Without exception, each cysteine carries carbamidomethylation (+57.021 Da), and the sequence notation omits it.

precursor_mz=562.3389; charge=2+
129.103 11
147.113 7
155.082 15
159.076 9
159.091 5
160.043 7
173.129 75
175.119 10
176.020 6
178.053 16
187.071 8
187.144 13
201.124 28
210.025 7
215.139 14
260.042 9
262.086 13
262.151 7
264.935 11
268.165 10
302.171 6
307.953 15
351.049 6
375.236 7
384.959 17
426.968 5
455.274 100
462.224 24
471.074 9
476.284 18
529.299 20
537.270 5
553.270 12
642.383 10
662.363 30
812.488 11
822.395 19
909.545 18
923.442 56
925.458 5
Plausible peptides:
  LTPGILPEGVK - firm, 99%
Modified residues: none
Chemical formula: C52H90N12O15
Share of listed intensity explained: 32%
Marked peaks: 147.11 = y1, 529.30 = y5, 642.38 = y6, 812.49 = y8, 909.55 = y9, 455.27 = y9++, 215.14 = b2, 129.10 = y1-H2O, 187.14 = a2, 268.17 = int PGI

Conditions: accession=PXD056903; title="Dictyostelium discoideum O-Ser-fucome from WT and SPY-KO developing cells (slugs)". Source organism: Dictyostelium discoideum. The digest was prepared with trypsin. Mass spectrometer Q Exactive Plus, fragmentation HCD.